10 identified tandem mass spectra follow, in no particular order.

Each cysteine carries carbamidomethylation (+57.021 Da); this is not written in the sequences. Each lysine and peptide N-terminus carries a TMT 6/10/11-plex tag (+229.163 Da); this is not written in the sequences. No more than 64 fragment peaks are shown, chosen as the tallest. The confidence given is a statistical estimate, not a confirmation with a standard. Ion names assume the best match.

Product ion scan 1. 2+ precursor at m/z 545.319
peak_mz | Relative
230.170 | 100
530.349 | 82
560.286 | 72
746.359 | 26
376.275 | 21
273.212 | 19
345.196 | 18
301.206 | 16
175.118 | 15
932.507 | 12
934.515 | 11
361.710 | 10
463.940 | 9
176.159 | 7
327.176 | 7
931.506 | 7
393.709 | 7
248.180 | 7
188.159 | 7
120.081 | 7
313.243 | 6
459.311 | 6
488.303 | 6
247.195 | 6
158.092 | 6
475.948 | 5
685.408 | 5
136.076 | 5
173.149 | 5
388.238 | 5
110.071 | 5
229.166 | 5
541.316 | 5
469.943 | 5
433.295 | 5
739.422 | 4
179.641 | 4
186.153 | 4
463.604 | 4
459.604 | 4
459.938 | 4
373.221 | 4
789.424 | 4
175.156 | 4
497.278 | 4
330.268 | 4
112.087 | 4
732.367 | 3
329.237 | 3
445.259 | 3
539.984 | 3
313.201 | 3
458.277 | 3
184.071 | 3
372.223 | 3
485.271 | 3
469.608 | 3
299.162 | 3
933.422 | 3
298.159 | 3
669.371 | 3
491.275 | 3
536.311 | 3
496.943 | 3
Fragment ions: 230.170 is cleaved tag, 273.212 is a1, 301.206 is b1, 376.275 is y1, 388.238 is b2, 433.295 is y2, 445.259 is b3, 530.349 is y3, 536.311 is p-H2O^2, 560.286 is b4, 789.424 is y6
Assignment: ASGDPGK (confidence 0.98)
Matched intensity: 52% | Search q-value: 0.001 | From protein: Transcription factor Sp1 (Sp1, O89090) | Taxon: Mus musculus

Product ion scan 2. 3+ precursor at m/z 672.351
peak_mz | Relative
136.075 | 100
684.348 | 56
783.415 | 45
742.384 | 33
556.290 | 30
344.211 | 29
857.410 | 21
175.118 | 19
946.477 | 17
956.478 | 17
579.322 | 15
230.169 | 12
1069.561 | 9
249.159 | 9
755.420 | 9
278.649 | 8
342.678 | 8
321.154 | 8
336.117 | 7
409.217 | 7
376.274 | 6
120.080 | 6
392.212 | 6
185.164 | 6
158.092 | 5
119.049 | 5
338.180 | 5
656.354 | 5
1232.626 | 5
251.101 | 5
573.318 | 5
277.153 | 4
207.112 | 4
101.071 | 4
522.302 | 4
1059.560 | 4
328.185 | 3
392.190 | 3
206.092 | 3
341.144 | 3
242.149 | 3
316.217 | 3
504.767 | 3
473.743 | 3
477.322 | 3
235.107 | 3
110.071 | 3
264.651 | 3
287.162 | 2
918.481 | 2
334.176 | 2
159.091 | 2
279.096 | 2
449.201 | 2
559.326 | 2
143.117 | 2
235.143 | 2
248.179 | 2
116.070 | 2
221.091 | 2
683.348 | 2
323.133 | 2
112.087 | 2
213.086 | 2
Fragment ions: 101.071 is Imm-Q, 112.087 is Imm-R-NH3, 136.075 is Imm-Y, 158.092 is y1-NH3, 175.118 is y1, 207.112 is internal-AY-CO, 213.086 is internal-PD, 221.091 is internal-YG, 230.169 is cleaved tag, 235.107 is internal-AY, 242.149 is internal-GLA, 249.159 is internal-YL-CO, 251.101 is internal-DY-CO, 277.153 is internal-YL, 279.096 is internal-DY, 316.217 is a1, 321.154 is y2-NH3, 328.185 is internal-LVD, 334.176 is internal-YGL, 336.117 is internal-DYG, 338.180 is y2, 341.144 is internal-PDQ, 344.211 is b1, 392.190 is y3-NH3, 409.217 is y3, 449.201 is internal-DYGL, 522.302 is y4, 556.290 is b3, 579.322 is y5, 656.354 is a4, 684.348 is b4, 742.384 is y6, 755.420 is a5, 783.415 is b5, 857.410 is y7, 918.481 is a6, 946.477 is b6, 956.478 is y8, 1059.560 is b7, 1069.561 is y9, 1232.626 is y10
Assignment: NPDQVYLVDYGLAYR (confidence 0.99)
Matched intensity: 86% | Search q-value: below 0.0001 | From protein: Serine/threonine-protein kinase VRK1 (Vrk1, Q80X41) | Taxon: Mus musculus

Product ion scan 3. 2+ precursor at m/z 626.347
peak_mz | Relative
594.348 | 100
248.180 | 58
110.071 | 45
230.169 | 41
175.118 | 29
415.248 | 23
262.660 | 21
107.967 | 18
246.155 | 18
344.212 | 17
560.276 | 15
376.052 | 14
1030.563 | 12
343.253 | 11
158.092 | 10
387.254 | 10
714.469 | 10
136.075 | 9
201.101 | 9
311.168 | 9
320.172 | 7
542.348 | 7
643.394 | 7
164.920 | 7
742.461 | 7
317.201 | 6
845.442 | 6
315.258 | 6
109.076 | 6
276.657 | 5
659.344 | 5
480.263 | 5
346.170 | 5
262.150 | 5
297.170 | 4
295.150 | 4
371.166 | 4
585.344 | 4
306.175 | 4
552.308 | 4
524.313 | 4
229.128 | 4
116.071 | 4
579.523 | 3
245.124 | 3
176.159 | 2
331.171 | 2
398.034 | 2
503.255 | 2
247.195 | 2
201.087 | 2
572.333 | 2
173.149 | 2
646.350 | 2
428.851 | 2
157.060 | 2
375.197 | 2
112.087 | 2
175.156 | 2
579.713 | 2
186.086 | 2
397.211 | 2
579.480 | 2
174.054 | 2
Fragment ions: 112.087 is Imm-R-NH3, 158.092 is y1-NH3, 175.118 is y1, 230.169 is cleaved tag, 245.124 is y2-NH3, 262.150 is y2, 315.258 is a1, 343.253 is b1, 346.170 is y3-NH3, 542.348 is b3, 594.348 is p-CH4SO^2, 643.394 is b4, 646.350 is y6-CH4SO, 714.469 is a5, 742.461 is b5, 845.442 is y8-CH4SO
Assignment: LAQTVM(ox)TSR (confidence 0.90)
Matched intensity: 39% | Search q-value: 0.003 | From protein: Interleukin-1 receptor-associated kinase 4 (Irak4, Q8R4K2) | Taxon: Mus musculus

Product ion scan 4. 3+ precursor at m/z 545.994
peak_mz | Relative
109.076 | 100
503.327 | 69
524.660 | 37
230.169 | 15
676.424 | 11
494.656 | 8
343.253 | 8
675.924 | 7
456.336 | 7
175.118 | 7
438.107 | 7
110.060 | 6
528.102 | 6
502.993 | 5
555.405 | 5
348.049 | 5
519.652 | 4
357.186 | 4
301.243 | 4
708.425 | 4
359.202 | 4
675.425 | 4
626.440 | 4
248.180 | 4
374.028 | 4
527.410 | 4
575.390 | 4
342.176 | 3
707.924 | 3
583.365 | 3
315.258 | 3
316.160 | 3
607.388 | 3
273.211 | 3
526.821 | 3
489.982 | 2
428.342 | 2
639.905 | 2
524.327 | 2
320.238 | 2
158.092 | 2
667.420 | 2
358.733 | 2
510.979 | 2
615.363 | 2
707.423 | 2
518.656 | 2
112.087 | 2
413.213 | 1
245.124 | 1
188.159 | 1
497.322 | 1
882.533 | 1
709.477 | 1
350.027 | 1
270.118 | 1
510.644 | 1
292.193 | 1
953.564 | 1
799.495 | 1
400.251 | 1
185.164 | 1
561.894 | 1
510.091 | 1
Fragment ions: 112.087 is Imm-R-NH3, 158.092 is y1-NH3, 175.118 is y1, 230.169 is cleaved tag, 245.124 is y2-NH3, 315.258 is a1, 342.176 is y3-NH3, 343.253 is b1, 358.733 is y4^2, 359.202 is y3, 428.342 is a2, 456.336 is b2, 524.660 is p-CH4SO^3, 527.410 is a3, 555.405 is b3, 626.440 is b4, 709.477 is b5-CH4SO, 799.495 is y5-CH4SO
Assignment: LIVAM(ox)M(ox)KPSR (confidence 0.90)
Matched intensity: 26% | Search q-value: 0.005 | From protein: Annexin A5 (Anxa5, P48036) | Taxon: Mus musculus

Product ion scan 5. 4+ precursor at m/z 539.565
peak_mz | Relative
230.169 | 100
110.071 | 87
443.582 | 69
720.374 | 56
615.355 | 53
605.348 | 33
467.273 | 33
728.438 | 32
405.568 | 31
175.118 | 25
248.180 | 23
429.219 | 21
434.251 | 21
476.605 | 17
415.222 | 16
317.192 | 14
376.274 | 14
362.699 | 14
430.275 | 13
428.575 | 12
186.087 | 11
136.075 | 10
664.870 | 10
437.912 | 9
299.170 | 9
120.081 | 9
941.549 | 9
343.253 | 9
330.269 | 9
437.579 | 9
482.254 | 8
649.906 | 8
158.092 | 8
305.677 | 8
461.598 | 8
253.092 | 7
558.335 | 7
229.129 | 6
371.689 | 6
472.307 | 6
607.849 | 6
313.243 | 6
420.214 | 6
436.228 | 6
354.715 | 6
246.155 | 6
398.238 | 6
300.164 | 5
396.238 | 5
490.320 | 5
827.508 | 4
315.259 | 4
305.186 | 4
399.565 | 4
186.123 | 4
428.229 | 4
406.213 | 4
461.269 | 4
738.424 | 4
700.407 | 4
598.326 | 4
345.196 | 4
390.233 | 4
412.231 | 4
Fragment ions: 110.071 is Imm-H, 120.081 is Imm-F, 158.092 is y1-NH3, 175.118 is y1, 186.087 is internal-GQ, 229.129 is y2-NH3, 230.169 is cleaved tag, 246.155 is y2, 253.092 is internal-DH, 299.170 is internal-LGQ, 300.164 is y3-NH3, 315.259 is a1, 317.192 is y3, 343.253 is b1, 398.238 is internal-VLGQ, 405.568 is b6^3, 420.214 is b5-H2O^2, 429.219 is b5^2, 430.275 is y4, 443.582 is b7^3, 472.307 is b2-H2O, 476.605 is b8^3, 490.320 is b2, 558.335 is y5, 598.326 is y6-NH3, 605.348 is b3, 607.849 is b6^2, 615.355 is y6, 649.906 is y10^2, 664.870 is b7^2, 720.374 is b4, 728.438 is y7, 827.508 is y8, 941.549 is y9
Assignment: LFDDHKNVLGQLAAR (confidence 0.99)
Matched intensity: 72% | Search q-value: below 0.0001 | From protein: ATP-dependent RNA helicase DHX58 (Dhx58, Q99J87) | Taxon: Mus musculus

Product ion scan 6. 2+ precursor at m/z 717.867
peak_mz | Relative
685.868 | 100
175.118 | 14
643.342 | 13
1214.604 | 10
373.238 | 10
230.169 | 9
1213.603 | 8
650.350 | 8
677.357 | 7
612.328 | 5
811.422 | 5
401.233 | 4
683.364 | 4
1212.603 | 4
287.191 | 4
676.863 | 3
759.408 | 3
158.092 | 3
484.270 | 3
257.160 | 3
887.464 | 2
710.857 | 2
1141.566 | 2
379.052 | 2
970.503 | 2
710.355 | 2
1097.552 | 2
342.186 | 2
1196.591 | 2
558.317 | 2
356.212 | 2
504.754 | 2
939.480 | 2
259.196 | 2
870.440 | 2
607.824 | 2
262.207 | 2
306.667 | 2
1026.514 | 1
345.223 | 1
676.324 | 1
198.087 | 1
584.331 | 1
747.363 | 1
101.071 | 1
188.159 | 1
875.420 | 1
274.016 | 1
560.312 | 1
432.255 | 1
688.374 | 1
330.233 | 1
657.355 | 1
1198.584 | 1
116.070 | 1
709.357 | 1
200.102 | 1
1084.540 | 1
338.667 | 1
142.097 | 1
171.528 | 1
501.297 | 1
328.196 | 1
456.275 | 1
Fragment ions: 101.071 is Imm-Q, 158.092 is y1-NH3, 175.118 is y1, 230.169 is cleaved tag, 257.160 is y2-NH3, 259.196 is a1, 287.191 is b1, 328.196 is y3-NH3, 345.223 is y3, 373.238 is a2, 401.233 is b2, 432.255 is y4, 484.270 is b3-CH4SO, 560.312 is y5, 612.328 is b4-CH4SO, 676.324 is b4, 683.364 is b5-CH4SO, 685.868 is p-CH4SO^2, 688.374 is y6, 709.357 is p-NH3^2, 747.363 is b5, 759.408 is y7, 811.422 is b6-CH4SO, 870.440 is y8-NH3, 875.420 is b6, 887.464 is y8, 939.480 is b7-CH4SO, 970.503 is y9-CH4SO, 1026.514 is b8-CH4SO, 1084.540 is y10-CH4SO, 1097.552 is b9-CH4SO
Assignment: GNM(ox)QAQQSAVR (confidence 0.99)
Matched intensity: 68% | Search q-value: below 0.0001 | From protein: Suppressor of SWI4 1 homolog (Ppan, Q91YU8) | Taxon: Mus musculus

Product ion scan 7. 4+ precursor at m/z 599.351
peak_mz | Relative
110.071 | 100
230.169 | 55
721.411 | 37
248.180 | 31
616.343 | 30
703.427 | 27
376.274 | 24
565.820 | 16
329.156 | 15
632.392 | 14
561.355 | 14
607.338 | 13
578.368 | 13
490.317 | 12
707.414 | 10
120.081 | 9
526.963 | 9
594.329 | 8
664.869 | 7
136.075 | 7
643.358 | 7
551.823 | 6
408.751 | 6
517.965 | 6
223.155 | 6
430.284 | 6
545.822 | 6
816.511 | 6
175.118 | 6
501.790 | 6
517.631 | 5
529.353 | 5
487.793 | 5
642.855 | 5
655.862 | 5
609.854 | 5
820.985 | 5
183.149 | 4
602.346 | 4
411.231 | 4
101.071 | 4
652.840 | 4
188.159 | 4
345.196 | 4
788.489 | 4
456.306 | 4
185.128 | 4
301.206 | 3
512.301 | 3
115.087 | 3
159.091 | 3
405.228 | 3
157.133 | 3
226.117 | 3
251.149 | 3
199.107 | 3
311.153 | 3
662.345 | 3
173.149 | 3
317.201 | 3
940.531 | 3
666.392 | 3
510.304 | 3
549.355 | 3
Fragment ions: 101.071 is Imm-Q, 110.071 is Imm-H, 157.133 is internal-IA-CO, 159.091 is Imm-W, 185.128 is internal-IA, 199.107 is internal-TP, 223.155 is internal-LH-CO, 230.169 is cleaved tag, 251.149 is internal-LH, 317.201 is a1, 345.196 is b1, 376.274 is y1, 408.751 is b3^2, 490.317 is y2, 501.790 is b4^2, 526.963 is b9^3, 561.355 is y3, 565.820 is b5^2, 607.338 is b6-H2O^2, 616.343 is b6^2, 632.392 is y4, 655.862 is b7-H2O^2, 664.869 is b7^2, 703.427 is y5, 721.411 is b8^2
Assignment: DKNWQTPLHIAAANK (confidence 0.99)
Matched intensity: 64% | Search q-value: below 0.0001 | From protein: Serine/threonine-protein phosphatase 6 regulatory ankyrin repeat subunit A (Ankrd28, Q505D1) | Taxon: Mus musculus

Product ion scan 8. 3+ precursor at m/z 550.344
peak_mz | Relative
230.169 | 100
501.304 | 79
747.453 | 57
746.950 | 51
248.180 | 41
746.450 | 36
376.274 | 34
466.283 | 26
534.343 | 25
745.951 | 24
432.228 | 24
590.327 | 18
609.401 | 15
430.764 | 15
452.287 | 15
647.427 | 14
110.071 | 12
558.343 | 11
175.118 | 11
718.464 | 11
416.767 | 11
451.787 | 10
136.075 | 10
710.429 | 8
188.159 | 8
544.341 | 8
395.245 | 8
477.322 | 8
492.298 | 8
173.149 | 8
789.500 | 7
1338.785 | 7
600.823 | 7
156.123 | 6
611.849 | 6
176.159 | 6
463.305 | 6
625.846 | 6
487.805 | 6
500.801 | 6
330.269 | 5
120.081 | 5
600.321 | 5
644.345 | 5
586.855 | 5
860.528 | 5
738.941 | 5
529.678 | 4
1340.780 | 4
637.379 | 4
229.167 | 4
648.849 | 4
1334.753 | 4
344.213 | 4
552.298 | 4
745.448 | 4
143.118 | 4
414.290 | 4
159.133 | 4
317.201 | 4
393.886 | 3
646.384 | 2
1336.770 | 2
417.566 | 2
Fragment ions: 230.169 is cleaved tag, 317.201 is b1, 376.274 is y1, 395.245 is b3^2, 430.764 is b4^2, 432.228 is b2, 466.283 is b5^2, 477.322 is y2, 534.343 is y3, 544.341 is p-H2O^3, 558.343 is b7^2, 586.855 is b8^2, 609.401 is y8^2, 637.379 is b9^2, 647.427 is y4, 718.464 is y5, 860.528 is b4
Assignment: SDKAAALGTK (confidence 0.99)
Matched intensity: 36% | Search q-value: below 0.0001 | From protein: Replication factor C subunit 1 (Rfc1, P35601) | Taxon: Mus musculus

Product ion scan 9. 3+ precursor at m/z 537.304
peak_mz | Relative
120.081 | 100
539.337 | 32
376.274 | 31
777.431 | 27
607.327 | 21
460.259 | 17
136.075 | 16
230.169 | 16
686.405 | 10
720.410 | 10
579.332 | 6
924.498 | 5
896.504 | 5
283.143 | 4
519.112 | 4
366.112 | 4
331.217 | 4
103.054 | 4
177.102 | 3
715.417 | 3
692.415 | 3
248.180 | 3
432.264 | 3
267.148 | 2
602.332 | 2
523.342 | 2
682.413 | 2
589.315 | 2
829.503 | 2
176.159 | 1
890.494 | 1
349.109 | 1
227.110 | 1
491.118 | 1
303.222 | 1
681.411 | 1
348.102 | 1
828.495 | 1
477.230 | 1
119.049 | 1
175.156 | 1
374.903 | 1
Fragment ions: 120.081 is Imm-F, 136.075 is Imm-Y, 230.169 is cleaved tag, 303.222 is a1, 331.217 is b1, 376.274 is y1, 432.264 is a2, 460.259 is b2, 539.337 is y2, 579.332 is a3, 589.315 is b3-H2O, 607.327 is b3, 686.405 is y3, 692.415 is a4, 720.410 is b4, 777.431 is b5, 890.494 is y5, 896.504 is a6, 924.498 is b6
Assignment: TEFLGFFYK (confidence 0.99)
Matched intensity: 86% | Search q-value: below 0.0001 | From protein: Serine/threonine-protein phosphatase 4 regulatory subunit 3A (Ppp4r3a, Q6P2K6) | Taxon: Mus musculus

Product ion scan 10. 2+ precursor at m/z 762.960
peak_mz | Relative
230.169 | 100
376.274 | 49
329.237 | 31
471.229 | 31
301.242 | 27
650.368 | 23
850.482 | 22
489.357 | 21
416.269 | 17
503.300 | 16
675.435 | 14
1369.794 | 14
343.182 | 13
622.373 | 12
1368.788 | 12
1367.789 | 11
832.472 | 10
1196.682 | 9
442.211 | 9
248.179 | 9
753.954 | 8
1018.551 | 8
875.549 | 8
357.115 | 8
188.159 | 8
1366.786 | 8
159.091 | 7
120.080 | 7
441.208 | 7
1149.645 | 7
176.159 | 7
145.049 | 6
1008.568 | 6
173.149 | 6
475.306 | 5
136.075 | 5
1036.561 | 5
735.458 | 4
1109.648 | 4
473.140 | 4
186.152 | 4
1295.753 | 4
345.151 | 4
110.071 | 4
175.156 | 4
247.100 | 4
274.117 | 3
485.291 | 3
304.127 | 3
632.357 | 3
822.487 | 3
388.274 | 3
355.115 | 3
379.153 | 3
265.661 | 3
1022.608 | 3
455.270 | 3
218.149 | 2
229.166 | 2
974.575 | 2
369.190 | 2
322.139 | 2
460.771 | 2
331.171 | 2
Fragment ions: 120.080 is Imm-F, 159.091 is Imm-W, 230.169 is cleaved tag, 274.117 is internal-SW, 301.242 is a1, 304.127 is internal-SSF-H2O, 322.139 is internal-SSF, 329.237 is b1, 376.274 is y1, 388.274 is a2, 416.269 is b2, 475.306 is a3, 485.291 is b3-H2O, 489.357 is y2, 503.300 is b3, 622.373 is a4, 632.357 is b4-H2O, 650.368 is b4, 675.435 is y3, 753.954 is p-H2O^2, 822.487 is a6, 832.472 is b6-H2O, 850.482 is b6, 875.549 is y5, 1008.568 is a7, 1018.551 is b7-H2O, 1036.561 is b7, 1109.648 is y7, 1149.645 is b8, 1196.682 is y8
Assignment: VSSFLSWIK (confidence 0.99)
Matched intensity: 68% | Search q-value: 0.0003 | From protein: Granzyme B(G,H) (Gzmb, P04187) | Taxon: Mus musculus

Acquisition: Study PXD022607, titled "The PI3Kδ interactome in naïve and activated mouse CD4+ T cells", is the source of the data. The sample under study is from Mus musculus. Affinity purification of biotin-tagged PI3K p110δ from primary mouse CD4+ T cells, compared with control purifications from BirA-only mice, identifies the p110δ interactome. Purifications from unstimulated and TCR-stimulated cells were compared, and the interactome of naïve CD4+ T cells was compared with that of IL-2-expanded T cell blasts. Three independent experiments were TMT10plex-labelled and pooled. Sample conditions: material: CD4+ T cell blasts; extract: streptavidin affinity purification; mixed: p110δ-AviTag vs control pull-down, unstimulated vs TCR-stimulated. Cleaved with trypsin. Note that the data were acquired on Q Exactive Plus with HCD fragmentation.